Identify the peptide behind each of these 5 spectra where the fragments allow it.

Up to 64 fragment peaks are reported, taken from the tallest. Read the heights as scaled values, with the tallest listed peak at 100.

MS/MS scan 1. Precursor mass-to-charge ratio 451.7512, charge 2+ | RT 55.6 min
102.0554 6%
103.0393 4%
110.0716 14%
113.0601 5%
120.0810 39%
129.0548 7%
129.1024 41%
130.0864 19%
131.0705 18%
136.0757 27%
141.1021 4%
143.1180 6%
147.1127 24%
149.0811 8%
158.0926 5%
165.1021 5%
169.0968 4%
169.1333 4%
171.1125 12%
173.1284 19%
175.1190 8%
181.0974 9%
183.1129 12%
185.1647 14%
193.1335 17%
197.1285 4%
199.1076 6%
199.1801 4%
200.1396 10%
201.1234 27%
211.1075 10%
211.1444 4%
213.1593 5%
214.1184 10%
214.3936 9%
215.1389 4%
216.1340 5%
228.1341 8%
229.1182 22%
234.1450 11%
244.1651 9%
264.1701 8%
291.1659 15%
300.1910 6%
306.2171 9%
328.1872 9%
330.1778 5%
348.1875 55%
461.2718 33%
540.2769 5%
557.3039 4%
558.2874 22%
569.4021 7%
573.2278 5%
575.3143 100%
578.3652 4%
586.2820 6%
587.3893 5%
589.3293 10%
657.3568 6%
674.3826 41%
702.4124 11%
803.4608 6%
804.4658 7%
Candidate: IDVNKEGK (95%)
PTMs: none
Explained intensity: 43%
Peak labels:
102.0554 6% imm E
103.0393 4% unassigned
110.0716 14% unassigned
113.0601 5% unassigned
120.0810 39% unassigned
129.0548 7% unassigned
129.1024 41% y1-H2O
130.0864 19% y1-NH3
131.0705 18% unassigned
136.0757 27% unassigned
141.1021 4% unassigned
143.1180 6% unassigned
147.1127 24% y1
149.0811 8% unassigned
158.0926 5% unassigned
165.1021 5% unassigned
169.0968 4% unassigned
169.1333 4% unassigned
171.1125 12% unassigned
173.1284 19% unassigned
175.1190 8% unassigned
181.0974 9% unassigned
183.1129 12% unassigned
185.1647 14% unassigned
193.1335 17% unassigned
197.1285 4% unassigned
199.1076 6% unassigned
199.1801 4% unassigned
200.1396 10% unassigned
201.1234 27% a2
211.1075 10% b2-H2O
211.1444 4% unassigned
213.1593 5% unassigned
214.1184 10% unassigned
214.3936 9% unassigned
215.1389 4% unassigned
216.1340 5% unassigned
228.1341 8% unassigned
229.1182 22% b2
234.1450 11% unassigned
244.1651 9% unassigned
264.1701 8% unassigned
291.1659 15% unassigned
300.1910 6% a3
306.2171 9% unassigned
328.1872 9% b3
330.1778 5% unassigned
348.1875 55% unassigned
461.2718 33% y4
540.2769 5% unassigned
557.3039 4% y5-H2O
558.2874 22% y5-NH3
569.4021 7% unassigned
573.2278 5% unassigned
575.3143 100% y5
578.3652 4% unassigned
586.2820 6% unassigned
587.3893 5% unassigned
589.3293 10% unassigned
657.3568 6% y6-NH3
674.3826 41% y6
702.4124 11% unassigned
803.4608 6% unassigned
804.4658 7% unassigned

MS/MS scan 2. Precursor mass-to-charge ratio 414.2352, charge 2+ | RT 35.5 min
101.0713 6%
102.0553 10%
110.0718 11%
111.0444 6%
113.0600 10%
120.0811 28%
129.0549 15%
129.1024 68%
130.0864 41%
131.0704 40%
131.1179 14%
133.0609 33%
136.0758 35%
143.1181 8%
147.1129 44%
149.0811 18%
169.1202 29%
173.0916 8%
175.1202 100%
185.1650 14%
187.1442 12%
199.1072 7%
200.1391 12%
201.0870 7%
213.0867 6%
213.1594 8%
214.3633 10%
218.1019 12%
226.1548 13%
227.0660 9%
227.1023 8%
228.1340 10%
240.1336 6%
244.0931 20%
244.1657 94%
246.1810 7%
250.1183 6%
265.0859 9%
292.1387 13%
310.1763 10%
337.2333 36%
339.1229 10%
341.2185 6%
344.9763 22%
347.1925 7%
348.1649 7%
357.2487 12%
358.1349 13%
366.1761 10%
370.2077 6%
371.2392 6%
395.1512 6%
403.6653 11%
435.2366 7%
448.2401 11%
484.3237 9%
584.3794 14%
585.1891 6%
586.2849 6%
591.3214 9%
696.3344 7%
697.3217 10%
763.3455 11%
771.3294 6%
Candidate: DQNILPK (98%)
PTMs: none
Explained intensity: 32%
Peak labels:
101.0713 6% imm Q
102.0553 10% unassigned
110.0718 11% unassigned
111.0444 6% unassigned
113.0600 10% unassigned
120.0811 28% unassigned
129.0549 15% unassigned
129.1024 68% y1-H2O
130.0864 41% y1-NH3
131.0704 40% unassigned
131.1179 14% unassigned
133.0609 33% unassigned
136.0758 35% unassigned
143.1181 8% unassigned
147.1129 44% y1
149.0811 18% unassigned
169.1202 29% unassigned
173.0916 8% unassigned
175.1202 100% unassigned
185.1650 14% unassigned
187.1442 12% unassigned
199.1072 7% unassigned
200.1391 12% unassigned
201.0870 7% unassigned
213.0867 6% unassigned
213.1594 8% unassigned
214.3633 10% unassigned
218.1019 12% unassigned
226.1548 13% y2-H2O
227.0660 9% b2-NH3
227.1023 8% unassigned
228.1340 10% unassigned
240.1336 6% unassigned
244.0931 20% b2
244.1657 94% y2
246.1810 7% unassigned
250.1183 6% unassigned
265.0859 9% unassigned
292.1387 13% unassigned
310.1763 10% unassigned
337.2333 36% unassigned
339.1229 10% unassigned
341.2185 6% NIL internal
344.9763 22% unassigned
347.1925 7% unassigned
348.1649 7% unassigned
357.2487 12% y3
358.1349 13% b3
366.1761 10% unassigned
370.2077 6% unassigned
371.2392 6% unassigned
395.1512 6% unassigned
403.6653 11% unassigned
435.2366 7% unassigned
448.2401 11% unassigned
484.3237 9% unassigned
584.3794 14% y5
585.1891 6% unassigned
586.2849 6% unassigned
591.3214 9% unassigned
696.3344 7% unassigned
697.3217 10% unassigned
763.3455 11% unassigned
771.3294 6% unassigned

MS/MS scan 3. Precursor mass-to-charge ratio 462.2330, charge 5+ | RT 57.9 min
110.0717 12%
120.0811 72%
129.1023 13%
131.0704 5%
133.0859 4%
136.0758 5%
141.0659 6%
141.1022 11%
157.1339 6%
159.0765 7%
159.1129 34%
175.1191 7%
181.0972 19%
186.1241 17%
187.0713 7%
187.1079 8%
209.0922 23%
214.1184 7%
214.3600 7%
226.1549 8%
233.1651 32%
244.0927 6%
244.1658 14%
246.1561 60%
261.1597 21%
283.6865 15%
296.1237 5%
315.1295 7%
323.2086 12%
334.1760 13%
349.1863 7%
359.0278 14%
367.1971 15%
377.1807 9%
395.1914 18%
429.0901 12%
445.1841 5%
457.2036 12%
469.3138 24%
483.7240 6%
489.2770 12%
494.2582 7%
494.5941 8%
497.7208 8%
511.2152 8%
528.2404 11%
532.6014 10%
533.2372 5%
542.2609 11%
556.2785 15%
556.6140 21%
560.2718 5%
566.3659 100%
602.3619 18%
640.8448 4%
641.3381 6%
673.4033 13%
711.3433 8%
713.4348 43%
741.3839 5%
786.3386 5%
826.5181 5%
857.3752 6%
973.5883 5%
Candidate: NVQDAIADAEQRGEHALKDAR (99%)
PTMs: none
Explained intensity: 29%
Peak labels:
110.0717 12% imm H
120.0811 72% unassigned
129.1023 13% unassigned
131.0704 5% unassigned
133.0859 4% unassigned
136.0758 5% unassigned
141.0659 6% unassigned
141.1022 11% unassigned
157.1339 6% unassigned
159.0765 7% unassigned
159.1129 34% unassigned
175.1191 7% y1
181.0972 19% y3^2
186.1241 17% a2
187.0713 7% unassigned
187.1079 8% unassigned
209.0922 23% unassigned
214.1184 7% b2
214.3600 7% unassigned
226.1549 8% unassigned
233.1651 32% unassigned
244.0927 6% unassigned
244.1658 14% unassigned
246.1561 60% y2
261.1597 21% unassigned
283.6865 15% unassigned
296.1237 5% unassigned
315.1295 7% QDA internal
323.2086 12% unassigned
334.1760 13% unassigned
349.1863 7% unassigned
359.0278 14% unassigned
367.1971 15% unassigned
377.1807 9% unassigned
395.1914 18% unassigned
429.0901 12% unassigned
445.1841 5% unassigned
457.2036 12% b4
469.3138 24% unassigned
483.7240 6% unassigned
489.2770 12% y4
494.2582 7% y13^3
494.5941 8% y13^3 13C
497.7208 8% unassigned
511.2152 8% b5-NH3
528.2404 11% b5
532.6014 10% y14^3
533.2372 5% unassigned
542.2609 11% unassigned
556.2785 15% y15^3
556.6140 21% y15^3 13C
560.2718 5% unassigned
566.3659 100% unassigned
602.3619 18% y5
640.8448 4% y11^2
641.3381 6% unassigned
673.4033 13% y6
711.3433 8% unassigned
713.4348 43% unassigned
741.3839 5% unassigned
786.3386 5% unassigned
826.5181 5% unassigned
857.3752 6% unassigned
973.5883 5% unassigned

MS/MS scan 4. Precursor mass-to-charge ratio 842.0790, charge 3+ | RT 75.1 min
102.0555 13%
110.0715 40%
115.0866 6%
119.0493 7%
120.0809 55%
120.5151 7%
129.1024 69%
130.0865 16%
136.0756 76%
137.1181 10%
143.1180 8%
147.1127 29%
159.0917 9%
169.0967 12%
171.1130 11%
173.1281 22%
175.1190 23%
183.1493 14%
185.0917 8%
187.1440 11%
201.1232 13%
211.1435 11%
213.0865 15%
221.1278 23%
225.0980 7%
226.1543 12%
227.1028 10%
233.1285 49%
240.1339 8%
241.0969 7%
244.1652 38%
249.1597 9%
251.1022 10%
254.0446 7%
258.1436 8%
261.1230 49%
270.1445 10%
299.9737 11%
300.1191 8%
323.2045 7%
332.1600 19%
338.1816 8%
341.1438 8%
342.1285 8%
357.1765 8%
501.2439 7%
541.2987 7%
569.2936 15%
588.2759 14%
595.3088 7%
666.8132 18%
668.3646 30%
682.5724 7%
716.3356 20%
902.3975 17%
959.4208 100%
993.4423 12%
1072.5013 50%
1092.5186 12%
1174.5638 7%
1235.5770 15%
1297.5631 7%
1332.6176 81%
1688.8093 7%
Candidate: not identified

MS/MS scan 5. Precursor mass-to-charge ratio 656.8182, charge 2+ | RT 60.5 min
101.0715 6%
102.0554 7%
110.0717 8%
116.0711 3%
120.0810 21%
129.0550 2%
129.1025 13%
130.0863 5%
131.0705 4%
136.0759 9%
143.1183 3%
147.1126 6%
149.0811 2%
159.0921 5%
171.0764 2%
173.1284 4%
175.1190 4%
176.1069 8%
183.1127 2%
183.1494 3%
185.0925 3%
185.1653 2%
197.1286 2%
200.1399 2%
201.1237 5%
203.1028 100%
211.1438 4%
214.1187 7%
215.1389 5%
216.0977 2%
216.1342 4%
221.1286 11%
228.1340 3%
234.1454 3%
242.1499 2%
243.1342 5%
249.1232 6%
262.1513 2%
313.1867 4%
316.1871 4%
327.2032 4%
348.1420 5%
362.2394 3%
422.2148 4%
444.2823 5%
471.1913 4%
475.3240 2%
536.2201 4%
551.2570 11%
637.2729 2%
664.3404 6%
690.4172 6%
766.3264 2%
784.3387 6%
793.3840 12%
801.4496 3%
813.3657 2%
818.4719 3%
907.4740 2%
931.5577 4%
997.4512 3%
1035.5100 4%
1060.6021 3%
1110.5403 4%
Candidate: no peptide assigned
Several fragments fit a peptide of similar m/z: HGVQELEIELQSQLSKK (3+), giving y1 147.1126, y3 362.2394, b4 422.2148, y4 475.3240, b5 551.2570, b6 664.3404, y6 690.4172, b7 793.3840, y7 818.4719, y8 931.5577, b9 1035.5100, y9 1060.6021

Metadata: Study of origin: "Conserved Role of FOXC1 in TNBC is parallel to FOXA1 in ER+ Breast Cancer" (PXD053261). Source organism: Homo sapiens. RIME pull-down of endogenous FOXC1 interactors in two triple-negative breast cancer cell lines (BT-549 and Hs578t), compared with matched IgG negative controls, to identify FOXC1 cofactors. Two biological replicates per antibody and cell line. Digested with trypsin. MS/MS on Q Exactive HF, fragmentation by HCD.